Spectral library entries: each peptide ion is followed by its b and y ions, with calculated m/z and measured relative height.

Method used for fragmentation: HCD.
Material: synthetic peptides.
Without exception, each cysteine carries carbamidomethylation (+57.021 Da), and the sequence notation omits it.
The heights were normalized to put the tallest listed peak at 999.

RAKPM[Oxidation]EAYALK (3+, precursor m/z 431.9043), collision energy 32
147.113 999 y1
227.150 35 b4(2+)
228.146 102 b2
260.197 210 y2
331.234 72 y3
356.240 311 b3
365.189 102 b6(2+)
400.708 579 b7(2+)
469.736 56 y8(2+)
482.239 530 b8(2+)
494.297 94 y4
517.758 346 b9(2+)
574.300 41 b10(2+)
600.329 58 b5
694.377 124 y6
729.371 67 b6
800.408 102 b7
938.465 21 y8
963.472 32 b8
1034.509 123 b9

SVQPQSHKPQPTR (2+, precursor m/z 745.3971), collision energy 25
175.119 38 y1
187.108 97 b2
315.166 114 b3
373.219 73 y3
588.318 999 y10(2+)
598.331 364 y5
627.310 40 b6
652.347 102 y11(2+)
701.881 57 y12(2+)
726.426 102 y6
764.369 54 b7
863.485 44 y7
892.464 228 b8
950.517 36 y8
1117.575 51 b10
1175.628 384 y10

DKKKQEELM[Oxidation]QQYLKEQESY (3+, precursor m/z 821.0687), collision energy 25
182.081 644 y1
244.129 100 b2
269.113 848 y2
372.224 88 b3
398.156 94 y3
443.735 52 b7(2+)
526.214 81 y4
530.253 27 y8(2+)
573.795 386 b9(2+)
628.378 70 b5
637.824 423 b10(2+)
655.257 48 y5
658.312 65 y10(2+)
701.853 813 b11(2+)
731.830 52 y11(2+)
757.420 89 b6
783.385 999 b12(2+)
839.927 677 b13(2+)
886.463 110 b7
896.436 332 y7
903.975 226 b14(2+)
917.414 33 y14(2+)
968.496 171 b15(2+)
999.547 130 b8
1032.525 380 b16(2+)
1045.491 97 y16(2+)
1059.499 386 y8
1097.046 631 b17(2+)
1109.538 131 y17(2+)
1140.562 304 b18(2+)
1146.582 56 b9
1187.558 77 y9
1315.616 41 y10

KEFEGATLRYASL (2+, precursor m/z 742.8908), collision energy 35
132.102 41 y1
219.134 123 y2
258.145 204 b2
290.171 11 y3
405.213 136 b3
453.234 12 y4
516.777 65 b9(2+)
534.256 71 b4
598.309 43 b10(2+)
609.336 118 y5
633.828 80 b11(2+)
662.314 43 b6
677.344 63 b12(2+)
722.420 128 y6
763.362 29 b7
823.467 259 y7
876.446 29 b8
894.504 181 y8
951.526 999 y9
1032.547 22 b9
1080.568 528 y10
1227.637 955 y11
1266.648 19 b11
1356.679 393 y12

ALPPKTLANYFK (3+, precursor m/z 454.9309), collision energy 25
147.113 30 y1
185.128 94 b2
294.181 21 y2
304.692 2 b6(2+)
457.245 13 y3
492.779 17 y8(2+)
541.306 151 y9(2+)
571.287 13 y4
589.832 999 y10(2+)
608.377 8 b6
642.325 19 y5
755.409 8 y6
856.456 38 y7
984.551 14 y8
1081.604 24 y9

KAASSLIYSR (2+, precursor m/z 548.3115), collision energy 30
175.119 89 y1
200.139 121 b2
262.151 44 y2
271.176 75 b3
358.208 38 b4
425.214 121 y3
445.241 24 b5
538.298 173 y4
558.325 45 b6
651.382 128 y5
671.409 49 b7
738.414 223 y6
825.446 415 y7
834.472 16 b8
896.484 991 y8
921.504 10 b9
967.521 999 y9

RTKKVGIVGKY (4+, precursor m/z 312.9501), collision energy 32
182.081 65 y1
257.677 163 b4(2+)
258.156 180 b2
307.211 167 b5(2+)
310.176 334 y2
335.722 437 b6(2+)
367.198 999 y3
386.251 314 b3
392.264 498 b7(2+)
466.266 186 y4
514.346 473 b4
613.414 161 b5
670.436 206 b6

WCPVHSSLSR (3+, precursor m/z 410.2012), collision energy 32
175.119 420 y1
262.151 108 y2
343.683 611 y6(2+)
347.117 46 b2
375.235 96 y3
393.217 156 y7(2+)
441.743 230 y8(2+)
462.267 260 y4
521.759 173 y9(2+)
549.299 999 y5
686.358 758 y6
785.426 193 y7

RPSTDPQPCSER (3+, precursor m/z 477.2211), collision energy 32
175.119 75 y1
254.161 32 b2
276.116 5 y4(2+)
279.138 23 b5(2+)
304.162 7 y2
324.642 236 y5(2+)
327.664 41 b6(2+)
341.193 12 b3
391.194 59 y3
391.693 6 b7(2+)
437.198 17 y7(2+)
442.241 44 b4
551.224 104 y4
557.268 990 b5
648.277 999 y5
654.321 97 b6
776.336 12 y6
782.379 84 b7

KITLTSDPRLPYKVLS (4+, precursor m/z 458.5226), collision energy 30
106.050 74 y1
219.134 104 y2
242.186 69 b2
279.186 14 b5(2+)
305.184 19 y5(2+)
318.202 16 y3
343.234 187 b3
358.222 46 y9(3+)
410.252 17 y7(2+)
446.297 28 y4
456.318 323 b4
506.793 11 b9(2+)
536.829 999 y9(2+)
557.366 40 b5
563.335 13 b10(2+)
594.343 40 y10(2+)
609.361 27 y5
637.859 114 y11(2+)
644.398 85 b6
688.383 42 y12(2+)
706.413 24 y6
759.425 33 b7
819.497 7 y7

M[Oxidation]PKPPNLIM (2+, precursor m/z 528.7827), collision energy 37
150.058 537 y1
245.095 67 b2
263.142 220 y2
341.173 302 b6(2+)
373.190 166 b3
397.715 92 b7(2+)
681.339 999 b6
684.375 62 y6
794.423 796 b7